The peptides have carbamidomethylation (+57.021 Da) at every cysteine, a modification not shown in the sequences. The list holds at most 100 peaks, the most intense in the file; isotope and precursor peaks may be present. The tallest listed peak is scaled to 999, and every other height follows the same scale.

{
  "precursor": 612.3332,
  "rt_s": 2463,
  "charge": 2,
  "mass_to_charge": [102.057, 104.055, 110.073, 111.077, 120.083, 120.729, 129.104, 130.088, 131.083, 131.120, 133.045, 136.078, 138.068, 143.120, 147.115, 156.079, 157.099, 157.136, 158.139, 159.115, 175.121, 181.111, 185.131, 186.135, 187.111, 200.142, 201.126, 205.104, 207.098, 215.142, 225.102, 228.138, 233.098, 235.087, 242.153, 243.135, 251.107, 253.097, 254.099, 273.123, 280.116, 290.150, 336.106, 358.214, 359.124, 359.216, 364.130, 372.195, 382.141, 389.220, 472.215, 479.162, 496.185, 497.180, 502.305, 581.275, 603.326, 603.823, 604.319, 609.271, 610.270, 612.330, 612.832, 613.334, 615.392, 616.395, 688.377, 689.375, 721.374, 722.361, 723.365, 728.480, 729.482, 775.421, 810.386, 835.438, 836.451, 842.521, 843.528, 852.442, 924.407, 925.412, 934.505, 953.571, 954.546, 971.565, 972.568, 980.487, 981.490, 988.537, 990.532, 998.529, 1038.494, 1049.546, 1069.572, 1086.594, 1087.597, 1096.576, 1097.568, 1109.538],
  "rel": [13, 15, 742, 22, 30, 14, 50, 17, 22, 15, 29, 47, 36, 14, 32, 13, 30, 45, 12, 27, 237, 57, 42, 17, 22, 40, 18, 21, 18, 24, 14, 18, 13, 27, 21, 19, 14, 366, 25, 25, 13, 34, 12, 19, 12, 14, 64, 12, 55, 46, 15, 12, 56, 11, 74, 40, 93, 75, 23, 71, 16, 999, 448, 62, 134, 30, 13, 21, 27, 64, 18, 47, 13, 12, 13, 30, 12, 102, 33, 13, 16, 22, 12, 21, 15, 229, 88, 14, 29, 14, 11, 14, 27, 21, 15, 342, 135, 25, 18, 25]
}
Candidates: {"HDENILLVDR": "confident"}
Formula: C52H86N16O18 | Error: +17.3 ppm | Share of listed intensity explained: 81% | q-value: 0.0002 | Protein's organism: Carnobacterium divergens
Fragment matches:
mz,ion
175.121,y(1)
290.150,y(2)
389.220,y(3)
502.305,y(4)
615.392,y(5)
728.480,y(6)
842.521,y(7)
971.565,y(8)
1086.594,y(9)
253.097,b(2)
382.141,b(3)
496.185,b(4)
609.271,b(5)
722.361,b(6)
835.438,b(7)
934.505,b(8)
1049.546,b(9)
273.123,y(2)-NH3
372.195,y(3)-NH3
954.546,y(8)-NH3
1069.572,y(9)-NH3
235.087,b(2)-H2O
364.130,b(3)-H2O
479.162,b(4)-NH3
225.102,a(2)
581.275,a(5)
603.326,p-H2O²⁺
612.330,p²⁺
200.142,int. NI-CO
228.138,int. NI
359.124,int. DEN
102.057,imm. E
110.073,imm. H
111.077,imm. H 13C
254.099,b(2) 13C
603.823,p-H2O²⁺ 13C
604.319,p-H2O²⁺ 13C2
610.270,b(5) 13C
612.832,p²⁺ 13C
613.334,p²⁺ 13C2
616.395,y(5) 13C
723.365,b(6) 13C
729.482,y(6) 13C
843.528,y(7) 13C
972.568,y(8) 13C
1087.597,y(9) 13C

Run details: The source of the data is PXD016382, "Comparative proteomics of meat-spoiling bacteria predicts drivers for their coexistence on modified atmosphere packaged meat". Sample conditions: material: bacterial cells; medium: meat simulation medium; time: exponential growth phase. Cleavage enzyme: trypsin. Instrument: Q Exactive HF-X, HCD.